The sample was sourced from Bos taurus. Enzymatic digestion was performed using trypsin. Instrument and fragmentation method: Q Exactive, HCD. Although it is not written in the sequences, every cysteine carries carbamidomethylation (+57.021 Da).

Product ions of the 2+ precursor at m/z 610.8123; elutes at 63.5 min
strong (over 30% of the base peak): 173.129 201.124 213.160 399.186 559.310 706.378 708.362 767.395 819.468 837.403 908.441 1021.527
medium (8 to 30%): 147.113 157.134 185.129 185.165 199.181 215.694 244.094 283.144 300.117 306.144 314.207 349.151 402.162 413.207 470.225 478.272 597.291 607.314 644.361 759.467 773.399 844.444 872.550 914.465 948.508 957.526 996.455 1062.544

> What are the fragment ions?
- y1 +K, 147.113
- y5, 559.310
- y6 +F, 706.378
- y7 +I, 819.468
- y8 +E, 948.508
- y9 +N, 1062.544
- b4, 402.162
- int PSLD, 413.207

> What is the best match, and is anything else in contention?
ASNEIFPSLDK
Match probability: 99%
Not ruled out: -
Probably mixed in: SILAETEAM[Oxidation]LK (2+, m/z 611.32): b2 201.124, b3 314.207, y4 478.272, y5 607.314, y6 708.362, y7 837.403, y8 908.441, y9 1021.527